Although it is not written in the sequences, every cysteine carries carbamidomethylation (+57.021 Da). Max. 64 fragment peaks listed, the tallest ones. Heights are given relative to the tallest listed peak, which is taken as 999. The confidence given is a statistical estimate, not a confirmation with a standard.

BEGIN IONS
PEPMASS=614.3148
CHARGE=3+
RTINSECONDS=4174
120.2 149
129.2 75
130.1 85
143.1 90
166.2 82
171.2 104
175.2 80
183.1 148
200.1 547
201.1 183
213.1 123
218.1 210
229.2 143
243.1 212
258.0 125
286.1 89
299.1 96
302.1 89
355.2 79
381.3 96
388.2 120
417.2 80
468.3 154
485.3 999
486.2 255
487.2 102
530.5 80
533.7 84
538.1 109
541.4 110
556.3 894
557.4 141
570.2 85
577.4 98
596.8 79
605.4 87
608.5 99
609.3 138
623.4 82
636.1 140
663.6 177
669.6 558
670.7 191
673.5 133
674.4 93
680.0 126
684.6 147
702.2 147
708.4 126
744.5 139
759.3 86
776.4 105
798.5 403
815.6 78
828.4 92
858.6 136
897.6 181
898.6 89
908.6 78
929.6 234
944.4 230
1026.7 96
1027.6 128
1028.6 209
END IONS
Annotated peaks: 175.2 y1 +R, 388.2 y3 +NV, 485.3 y4 +P, 556.3 y5 +A, 669.6 y6 +I, 798.5 y7 +E, 897.6 y8 +V, 1026.7 y9 +E, 171.2 b2 +VA, 286.1 b3 +D, 702.2 b7, 815.6 b8 +I, 944.4 b9 +E, 468.3 y4-NH3, 143.1 a2, 608.5 p-H2O 3+, 486.2 y4 isotope, 557.4 y5 isotope, 670.7 y6 isotope, 898.6 y8 isotope
Top hit: VADDATEIEVEIAPNVR
Posterior probability: 99%
Mods: none; Calculated monoisotopic mass: 1839.9214 Da; Precursor mass error: +0.6 ppm; Explained intensity: 47%; Observed mass: 1839.923 Da; Order not shown by the fragments: V1-A2, D4-E7, N15-V16

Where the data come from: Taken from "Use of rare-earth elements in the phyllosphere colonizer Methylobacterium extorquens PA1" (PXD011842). Species sampled: Methylorubrum extorquens PA1. Conditions of this sample: strain: PA1; material: bacterial cells. The peptides come from proteins digested with trypsin. The instrument in this experiment was Orbitrap Fusion; ions were fragmented by HCD. Fragment masses are of low resolution, good to about 0.5 m/z.